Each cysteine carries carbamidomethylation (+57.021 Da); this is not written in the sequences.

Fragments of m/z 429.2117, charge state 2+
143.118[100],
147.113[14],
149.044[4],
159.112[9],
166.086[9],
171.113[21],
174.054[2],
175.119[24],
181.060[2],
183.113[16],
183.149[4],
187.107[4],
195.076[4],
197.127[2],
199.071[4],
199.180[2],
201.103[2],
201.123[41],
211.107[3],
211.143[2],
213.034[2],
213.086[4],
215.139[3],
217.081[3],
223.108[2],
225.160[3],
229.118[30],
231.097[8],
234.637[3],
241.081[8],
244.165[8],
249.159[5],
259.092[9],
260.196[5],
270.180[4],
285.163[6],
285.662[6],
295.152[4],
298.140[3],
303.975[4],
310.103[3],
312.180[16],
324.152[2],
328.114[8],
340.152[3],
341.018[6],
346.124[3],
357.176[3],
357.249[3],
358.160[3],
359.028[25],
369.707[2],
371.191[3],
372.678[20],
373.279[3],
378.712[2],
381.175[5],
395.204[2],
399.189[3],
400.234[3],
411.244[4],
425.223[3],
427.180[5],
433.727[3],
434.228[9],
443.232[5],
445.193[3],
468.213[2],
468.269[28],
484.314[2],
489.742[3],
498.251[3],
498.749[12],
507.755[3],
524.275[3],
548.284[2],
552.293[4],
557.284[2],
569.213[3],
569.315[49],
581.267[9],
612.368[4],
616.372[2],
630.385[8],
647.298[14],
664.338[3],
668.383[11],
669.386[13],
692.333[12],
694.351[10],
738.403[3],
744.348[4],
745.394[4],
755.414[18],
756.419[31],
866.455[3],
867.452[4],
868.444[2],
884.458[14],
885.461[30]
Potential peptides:
- YLRDSGF 0.90
Elemental formula: C39H56N10O12 | Monoisotopic mass: 856.4079 Da | Explained intensity: 6% | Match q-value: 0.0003 | Species: Bos taurus | Observed mass: 856.409 Da | Residues the ladder does not order: R3-D4
Assigned peaks: [(166.086, "y1+"), (223.108, "y2+"), (249.159, "a2+"), (548.284, "b4+"), (581.267, "y5+"), (664.338, "a6+"), (692.333, "b6+"), (694.351, "y6+")]
Probably mixed in: GIVEESVTGVHR (3+), giving b2+ 171.113, y1+ 175.119, b3+ 270.180, y2+ 312.180, y3+ 411.244, y4+ 468.269, y5+ 569.315, y6+ 668.383, y7+ 755.414, y8+ 884.458

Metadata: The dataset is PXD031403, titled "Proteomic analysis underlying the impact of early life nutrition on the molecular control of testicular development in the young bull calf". organism=Bos taurus. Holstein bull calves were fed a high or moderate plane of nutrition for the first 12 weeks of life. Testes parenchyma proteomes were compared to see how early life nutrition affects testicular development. Sample details: material: testes parenchyma. The proteins underwent trypsin digestion. Spectra were recorded on Q Exactive using HCD fragmentation.